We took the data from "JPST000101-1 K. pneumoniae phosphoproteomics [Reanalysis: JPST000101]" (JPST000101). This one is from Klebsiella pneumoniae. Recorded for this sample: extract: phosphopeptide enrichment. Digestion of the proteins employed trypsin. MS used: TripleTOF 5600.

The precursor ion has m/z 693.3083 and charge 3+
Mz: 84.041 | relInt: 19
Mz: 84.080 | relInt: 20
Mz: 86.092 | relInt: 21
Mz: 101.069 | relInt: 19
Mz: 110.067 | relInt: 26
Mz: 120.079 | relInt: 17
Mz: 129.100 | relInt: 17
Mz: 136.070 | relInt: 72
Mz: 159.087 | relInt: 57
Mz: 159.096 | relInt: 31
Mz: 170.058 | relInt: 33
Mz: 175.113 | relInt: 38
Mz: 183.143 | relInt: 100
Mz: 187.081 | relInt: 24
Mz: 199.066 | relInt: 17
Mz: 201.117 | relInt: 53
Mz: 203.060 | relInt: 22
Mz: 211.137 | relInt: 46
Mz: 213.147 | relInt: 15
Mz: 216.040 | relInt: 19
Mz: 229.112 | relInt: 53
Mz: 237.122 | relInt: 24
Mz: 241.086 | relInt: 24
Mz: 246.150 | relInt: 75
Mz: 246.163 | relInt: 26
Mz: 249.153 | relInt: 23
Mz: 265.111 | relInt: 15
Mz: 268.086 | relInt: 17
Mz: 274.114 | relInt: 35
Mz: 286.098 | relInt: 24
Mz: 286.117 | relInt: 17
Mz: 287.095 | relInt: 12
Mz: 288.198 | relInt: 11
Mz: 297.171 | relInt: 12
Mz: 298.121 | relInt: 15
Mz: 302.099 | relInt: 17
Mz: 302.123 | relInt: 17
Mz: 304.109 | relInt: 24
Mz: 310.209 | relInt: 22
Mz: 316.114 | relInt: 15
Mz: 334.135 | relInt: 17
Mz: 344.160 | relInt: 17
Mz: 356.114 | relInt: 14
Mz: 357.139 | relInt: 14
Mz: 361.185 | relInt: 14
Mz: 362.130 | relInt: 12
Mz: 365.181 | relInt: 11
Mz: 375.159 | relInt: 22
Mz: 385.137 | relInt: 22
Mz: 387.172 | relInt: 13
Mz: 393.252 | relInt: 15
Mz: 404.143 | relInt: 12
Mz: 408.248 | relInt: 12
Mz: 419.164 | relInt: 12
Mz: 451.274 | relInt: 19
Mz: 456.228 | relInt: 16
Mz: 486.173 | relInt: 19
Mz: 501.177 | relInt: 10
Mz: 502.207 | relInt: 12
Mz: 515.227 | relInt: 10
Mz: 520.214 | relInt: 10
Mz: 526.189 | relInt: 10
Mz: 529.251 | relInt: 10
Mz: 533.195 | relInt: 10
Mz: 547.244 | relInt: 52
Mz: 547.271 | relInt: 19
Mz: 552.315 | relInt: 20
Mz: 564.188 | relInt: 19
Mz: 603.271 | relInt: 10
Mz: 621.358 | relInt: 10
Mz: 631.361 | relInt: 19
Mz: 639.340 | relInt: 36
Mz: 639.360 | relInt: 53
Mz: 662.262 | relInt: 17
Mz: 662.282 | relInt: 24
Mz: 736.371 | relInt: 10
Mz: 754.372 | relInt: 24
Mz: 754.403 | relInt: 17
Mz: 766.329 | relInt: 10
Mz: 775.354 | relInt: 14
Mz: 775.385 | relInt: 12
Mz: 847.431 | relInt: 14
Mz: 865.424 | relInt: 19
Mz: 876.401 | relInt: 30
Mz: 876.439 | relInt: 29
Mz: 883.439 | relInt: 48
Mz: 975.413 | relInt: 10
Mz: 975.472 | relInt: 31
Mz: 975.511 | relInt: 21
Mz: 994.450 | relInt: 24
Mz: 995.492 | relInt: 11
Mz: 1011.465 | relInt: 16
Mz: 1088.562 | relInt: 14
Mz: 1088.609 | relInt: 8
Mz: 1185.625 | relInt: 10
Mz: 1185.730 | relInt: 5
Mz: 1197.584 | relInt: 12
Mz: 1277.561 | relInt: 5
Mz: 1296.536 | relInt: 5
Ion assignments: y2 288.198, y3 451.274, b5 502.207, y4 552.315, b6 603.271, y5 639.340, y6-H2O 736.371, y6 754.372, b7 766.329, y8-NH3 994.450, y8 1011.465
Suggested sequence: VEASDTYDWQEDSTYIR
Estimated confidence: 0.90
Other possibilities: none
Elemental formula: C90H128N22O35; Theoretical neutral mass: 2076.8912 Da; Explained intensity: 9%; Order not fixed by the main ion series: V1-D5, D8-W9, Q10-E11, I16-R17